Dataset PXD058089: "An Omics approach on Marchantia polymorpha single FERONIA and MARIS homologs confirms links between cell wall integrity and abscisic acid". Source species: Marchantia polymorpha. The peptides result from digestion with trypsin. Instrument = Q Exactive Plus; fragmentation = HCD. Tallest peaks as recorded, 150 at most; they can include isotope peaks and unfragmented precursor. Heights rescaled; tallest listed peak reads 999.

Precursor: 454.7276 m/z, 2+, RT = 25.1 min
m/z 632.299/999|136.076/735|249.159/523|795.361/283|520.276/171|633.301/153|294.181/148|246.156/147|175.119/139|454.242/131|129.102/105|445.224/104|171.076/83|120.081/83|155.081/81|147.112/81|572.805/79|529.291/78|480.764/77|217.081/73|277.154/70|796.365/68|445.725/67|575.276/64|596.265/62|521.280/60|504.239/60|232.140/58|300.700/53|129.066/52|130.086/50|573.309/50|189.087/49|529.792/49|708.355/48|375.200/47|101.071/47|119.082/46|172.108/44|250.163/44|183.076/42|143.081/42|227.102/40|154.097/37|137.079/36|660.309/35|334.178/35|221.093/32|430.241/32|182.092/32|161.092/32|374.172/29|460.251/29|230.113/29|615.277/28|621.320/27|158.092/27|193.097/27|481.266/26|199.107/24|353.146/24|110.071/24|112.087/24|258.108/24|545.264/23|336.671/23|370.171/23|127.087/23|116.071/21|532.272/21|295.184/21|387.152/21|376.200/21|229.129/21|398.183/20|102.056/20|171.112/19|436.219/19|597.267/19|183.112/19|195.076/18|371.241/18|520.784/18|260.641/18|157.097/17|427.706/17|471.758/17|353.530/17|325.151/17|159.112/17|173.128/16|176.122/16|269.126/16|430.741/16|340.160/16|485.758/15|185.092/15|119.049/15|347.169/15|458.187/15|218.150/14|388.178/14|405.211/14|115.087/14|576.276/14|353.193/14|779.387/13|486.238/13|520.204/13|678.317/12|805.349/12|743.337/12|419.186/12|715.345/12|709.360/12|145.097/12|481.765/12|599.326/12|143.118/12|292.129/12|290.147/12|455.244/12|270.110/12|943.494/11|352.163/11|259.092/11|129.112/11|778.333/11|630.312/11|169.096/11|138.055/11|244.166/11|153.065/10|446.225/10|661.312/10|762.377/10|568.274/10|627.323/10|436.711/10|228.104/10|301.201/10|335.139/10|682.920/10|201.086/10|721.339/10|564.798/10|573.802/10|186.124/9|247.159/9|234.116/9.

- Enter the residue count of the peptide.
  The peptide has 8 residues.

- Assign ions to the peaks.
  101.071 [internal GA-28]; 102.056 [immonium E]; 112.087 [immonium R-17]; 129.066 [internal GA]; 129.112 [immonium R]; 136.076 [immonium Y]; 137.079 [immonium Y 13C]; 158.092 [y1-17]; 175.119 [y1]; 176.122 [y1 13C]; 183.076 [internal AE-18]; 193.097 [internal YG-28]; 201.086 [internal AE]; 221.093 [internal YG]; 229.129 [y2-17]; 246.156 [y2]; 247.159 [y2 13C]; 249.159 [a2]; 250.163 [a2 13C]; 258.108 [internal GAE]; 259.092 [internal EE]; 277.154 [b2]; 292.129 [internal YGA]; 334.178 [b3]; 375.200 [y3]; 376.200 [y3 13C]; 387.152 [internal GAEE]; 398.183 [y7^2]; 405.211 [b4]; 504.239 [y4]; 575.276 [y5]; 576.276 [y5 13C]; 615.277 [y6-17]; 632.299 [y6]; 633.301 [y6 13C]; 778.333 [y7-17]; 795.361 [y7]; 796.365 [y7 13C]

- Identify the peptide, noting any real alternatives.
  LYGAEEAR, confident

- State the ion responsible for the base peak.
  m/z 632.299 is labelled y6, which refers to the last 6 residues (GAEEAR), charge 1+.

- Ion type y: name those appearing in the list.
  y1, y2, y3, y4, y5, y6 and y7.